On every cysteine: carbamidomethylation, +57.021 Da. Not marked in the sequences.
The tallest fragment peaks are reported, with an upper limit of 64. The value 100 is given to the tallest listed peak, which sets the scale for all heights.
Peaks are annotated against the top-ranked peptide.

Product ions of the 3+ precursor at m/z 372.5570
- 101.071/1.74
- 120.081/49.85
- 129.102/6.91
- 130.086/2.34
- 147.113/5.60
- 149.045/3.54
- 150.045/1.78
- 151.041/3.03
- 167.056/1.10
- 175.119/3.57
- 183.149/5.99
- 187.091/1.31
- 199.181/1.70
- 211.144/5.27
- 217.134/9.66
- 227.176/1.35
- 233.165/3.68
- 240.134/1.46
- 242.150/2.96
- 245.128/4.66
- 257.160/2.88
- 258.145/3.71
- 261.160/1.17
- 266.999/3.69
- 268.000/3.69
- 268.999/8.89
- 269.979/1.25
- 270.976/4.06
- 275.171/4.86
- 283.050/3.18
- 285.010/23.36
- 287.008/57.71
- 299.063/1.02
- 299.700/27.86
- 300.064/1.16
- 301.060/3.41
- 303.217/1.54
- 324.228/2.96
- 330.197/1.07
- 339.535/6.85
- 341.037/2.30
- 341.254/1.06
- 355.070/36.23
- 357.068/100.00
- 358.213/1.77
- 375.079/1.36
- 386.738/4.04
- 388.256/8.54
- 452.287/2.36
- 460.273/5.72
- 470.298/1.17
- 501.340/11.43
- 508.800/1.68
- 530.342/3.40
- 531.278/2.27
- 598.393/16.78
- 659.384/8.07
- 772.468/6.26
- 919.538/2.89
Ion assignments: 175.12 (y1 +R) | 303.22 (y2 +K) | 530.34 (y4 +NL) | 659.38 (y5 +E) | 330.20 (y5 2+) | 772.47 (y6 +L) | 386.74 (y6 2+) | 919.54 (y7 +F) | 460.27 (y7 2+) | 508.80 (y8 2+ +P) | 339.54 (y8 3+) | 257.16 (y4-NH3 2+) | 120.08 (F immonium)
Best match: VPFLENLKR
Estimated probability: 0.95
Calculated mass: 1114.6499 Da | Intensity explained: 20% | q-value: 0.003 | Protein match: Protein DIA2 (DIA2, Q08496) | Location: 642-650 | Species: Saccharomyces cerevisiae | Neutral mass: 1114.649 Da | Order not shown by the fragments: N6-L7

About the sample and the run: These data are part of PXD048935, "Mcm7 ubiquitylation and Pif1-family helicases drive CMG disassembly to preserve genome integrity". Species: Saccharomyces cerevisiae. Sample conditions: strain: W303 background; material: cell extract immunoprecipitate; time: mid S-phase; extract: IgG immunoprecipitation, gel lane cut into 40 slices. The digesting enzyme was trypsin. Instrument = Orbitrap Exploris 480.